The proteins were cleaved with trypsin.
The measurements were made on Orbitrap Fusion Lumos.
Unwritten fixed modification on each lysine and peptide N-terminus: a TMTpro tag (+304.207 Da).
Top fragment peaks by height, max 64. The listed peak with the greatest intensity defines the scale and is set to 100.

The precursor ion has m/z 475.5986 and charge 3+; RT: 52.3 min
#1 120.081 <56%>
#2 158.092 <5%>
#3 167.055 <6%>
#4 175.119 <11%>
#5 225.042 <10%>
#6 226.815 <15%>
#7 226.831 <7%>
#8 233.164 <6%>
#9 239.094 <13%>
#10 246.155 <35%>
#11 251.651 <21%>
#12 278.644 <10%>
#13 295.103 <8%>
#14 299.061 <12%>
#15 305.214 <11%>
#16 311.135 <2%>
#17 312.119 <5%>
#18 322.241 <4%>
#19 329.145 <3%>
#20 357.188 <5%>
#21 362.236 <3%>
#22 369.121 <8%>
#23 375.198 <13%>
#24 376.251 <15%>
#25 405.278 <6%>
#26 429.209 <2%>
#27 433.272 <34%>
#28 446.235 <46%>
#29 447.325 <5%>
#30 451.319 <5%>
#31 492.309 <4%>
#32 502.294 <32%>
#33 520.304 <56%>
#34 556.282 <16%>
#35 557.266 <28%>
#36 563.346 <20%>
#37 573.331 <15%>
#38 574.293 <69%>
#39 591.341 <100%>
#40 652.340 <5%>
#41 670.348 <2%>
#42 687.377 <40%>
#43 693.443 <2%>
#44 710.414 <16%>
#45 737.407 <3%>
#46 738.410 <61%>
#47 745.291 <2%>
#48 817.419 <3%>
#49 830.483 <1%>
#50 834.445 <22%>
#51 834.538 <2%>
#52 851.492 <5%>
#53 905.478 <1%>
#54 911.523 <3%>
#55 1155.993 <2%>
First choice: QSAFLQAEAR
Posterior probability: 99%
Modified residues: only the fixed ones
Calculated mass: 1423.7744 Da
Precursor error: -0.3 ppm
Explained intensity: 82%
Bonds covered: 9 of 9
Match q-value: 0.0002
Measured neutral mass: 1423.774 Da
Ion assignments: 175.119: y1; 246.155: y2; 375.198: y3; 446.235: y4; 574.293: y5; 687.377: y6; 834.445: y7; 905.478: y8; 433.272: b1; 520.304: b2; 591.341: b3; 738.410: b4; 851.492: b5; 158.092: y1-NH3; 357.188: y3-H2O; 429.209: y4-NH3; 556.282: y5-H2O; 557.266: y5-NH3; 278.644: y5-H2O 2+; 670.348: y6-NH3; 817.419: y7-NH3; 502.294: b2-H2O; 573.331: b3-H2O; 405.278: a1; 492.309: a2; 563.346: a3; 710.414: a4; 311.135: internal-QAE-H2O; 329.145: internal-QAE; 120.081: Imm-F; 305.214: intact tag